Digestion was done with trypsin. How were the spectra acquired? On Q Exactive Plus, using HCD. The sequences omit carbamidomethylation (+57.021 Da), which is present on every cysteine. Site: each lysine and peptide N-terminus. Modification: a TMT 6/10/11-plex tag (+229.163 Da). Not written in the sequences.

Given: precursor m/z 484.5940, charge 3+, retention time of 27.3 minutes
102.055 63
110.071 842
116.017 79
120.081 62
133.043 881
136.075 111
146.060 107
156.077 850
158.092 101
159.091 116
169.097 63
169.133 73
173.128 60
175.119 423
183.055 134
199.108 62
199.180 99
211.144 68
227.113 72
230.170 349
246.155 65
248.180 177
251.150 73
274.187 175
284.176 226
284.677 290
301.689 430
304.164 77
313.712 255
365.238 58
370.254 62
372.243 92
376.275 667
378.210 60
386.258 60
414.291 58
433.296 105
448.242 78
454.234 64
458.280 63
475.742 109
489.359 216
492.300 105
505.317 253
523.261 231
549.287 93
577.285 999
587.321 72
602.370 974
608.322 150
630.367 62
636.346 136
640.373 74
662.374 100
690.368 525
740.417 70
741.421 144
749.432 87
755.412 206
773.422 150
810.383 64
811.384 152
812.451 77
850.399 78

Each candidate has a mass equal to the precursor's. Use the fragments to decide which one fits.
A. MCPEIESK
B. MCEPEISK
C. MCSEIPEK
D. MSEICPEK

(D)

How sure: high
Peak assignments: 102.055 (immonium E); 133.043 (immonium C(cam)); 230.170 (intact tag); 301.689 (y3++); 376.275 (y1); 448.242 (b2); 505.317 (y2); 549.287 (a3); 577.285 (b3); 602.370 (y3); 662.374 (a4); 690.368 (b4); 850.399 (b5)